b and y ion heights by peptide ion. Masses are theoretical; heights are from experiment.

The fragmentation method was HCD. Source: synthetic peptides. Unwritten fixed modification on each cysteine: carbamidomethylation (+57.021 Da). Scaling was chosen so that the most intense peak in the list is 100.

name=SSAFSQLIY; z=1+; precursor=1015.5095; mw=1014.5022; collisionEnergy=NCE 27
|M/Z|Height|ion|
|---:|---:|---:|
|246.11|6.0|b3|
|295.17|3.0|y2|
|393.18|12.0|b4|
|408.25|2.0|y3|
|480.21|7.0|b5|
|536.31|6.0|y4|
|608.27|29.0|b6|
|721.35|100.0|b7|
|770.41|2.0|y6|
|834.44|34.0|b8|
END

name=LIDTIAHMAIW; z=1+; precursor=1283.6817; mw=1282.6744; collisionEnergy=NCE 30
|M/Z|Height|ion|
|---:|---:|---:|
|227.18|6.0|b2|
|318.18|2.0|y2|
|342.20|6.0|b3|
|443.25|26.0|b4|
|556.33|9.0|b5|
|627.37|19.0|b6|
|657.32|25.0|y5|
|728.35|8.0|y6|
|764.43|65.0|b7|
|895.47|68.0|b8|
|966.51|100.0|b9|
|1079.59|36.0|b10|
END

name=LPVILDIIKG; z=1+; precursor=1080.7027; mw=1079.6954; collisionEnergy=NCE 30
|M/Z|Height|ion|
|---:|---:|---:|
|211.14|12.0|b2|
|310.21|52.0|b3|
|423.30|49.0|b4|
|536.38|14.0|b5|
|651.41|100.0|b6|
|658.41|6.0|y6|
|764.49|44.0|b7|
|877.58|9.0|b8|
|967.62|7.0|y9|
END

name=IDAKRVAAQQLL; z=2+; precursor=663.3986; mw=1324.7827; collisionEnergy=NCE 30
|M/Z|Height|ion|
|---:|---:|---:|
|132.10|6.0|y1|
|229.12|17.0|b2|
|245.19|19.0|y2|
|300.16|4.0|b3|
|373.24|6.0|y3|
|413.25|4.0|b8²⁺|
|477.28|16.0|b9²⁺|
|541.31|100.0|b10²⁺|
|549.34|26.0|y10²⁺|
|584.35|36.0|b5|
|597.85|72.0|b11²⁺|
|606.86|16.0|y11²⁺|
|683.42|6.0|b6|
|754.46|19.0|b7|
|825.49|15.0|b8|
|898.55|6.0|y8|
|953.55|31.0|b9|
|1081.61|28.0|b10|
END

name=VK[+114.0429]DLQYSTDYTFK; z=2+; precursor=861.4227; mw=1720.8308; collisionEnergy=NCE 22
|M/Z|Height|ion|
|---:|---:|---:|
|147.11|6.0|y1|
|294.18|13.0|y2|
|342.21|42.0|b2|
|395.23|13.0|y3|
|457.24|24.0|b3|
|558.29|25.0|y4|
|570.32|28.0|b4|
|673.32|6.0|y5|
|698.38|37.0|b5|
|774.37|16.0|y6|
|811.89|53.0|y12²⁺|
|948.48|7.0|b7|
|1024.46|78.0|y8|
|1049.53|5.0|b8|
|1152.52|43.0|y9|
|1164.55|16.0|b9|
|1265.60|26.0|y10|
|1327.62|7.0|b10|
|1380.63|100.0|y11|
|1428.66|6.0|b11|
|1575.73|6.0|b12|
END

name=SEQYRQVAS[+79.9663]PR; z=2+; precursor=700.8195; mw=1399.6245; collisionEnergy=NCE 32
|M/Z|Height|ion|
|---:|---:|---:|
|175.12|12.0|y1|
|217.08|4.0|b2|
|272.17|100.0|y2|
|345.14|3.0|b3|
|439.17|2.0|y3|
|664.30|4.0|b5|
|792.36|3.0|b6|
|891.43|8.0|b7|
|962.47|6.0|b8|
END

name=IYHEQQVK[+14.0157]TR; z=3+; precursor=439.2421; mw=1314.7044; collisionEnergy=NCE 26
|M/Z|Height|ion|
|---:|---:|---:|
|175.12|1.0|y1|
|276.17|1.0|y2|
|277.15|4.0|b2|
|387.24|4.0|y6²⁺|
|414.21|4.0|b3|
|418.28|2.0|y3|
|451.76|23.0|y7²⁺|
|517.35|1.0|y4|
|520.29|100.0|y8²⁺|
|520.78|24.0|b8²⁺|
|601.82|45.0|y9²⁺|
|773.46|3.0|y6|
|902.51|4.0|y7|
END

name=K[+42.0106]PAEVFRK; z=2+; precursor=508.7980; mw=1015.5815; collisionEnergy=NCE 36
|M/Z|Height|ion|
|---:|---:|---:|
|147.11|22.0|y1|
|268.17|11.0|b2|
|303.21|4.0|y2|
|339.20|15.0|b3|
|375.22|4.0|y6²⁺|
|423.75|44.0|y7²⁺|
|435.75|2.0|b7²⁺|
|450.28|11.0|y3|
|468.25|2.0|b4|
|549.35|17.0|y4|
|678.39|30.0|y5|
|749.43|61.0|y6|
|846.48|100.0|y7|
END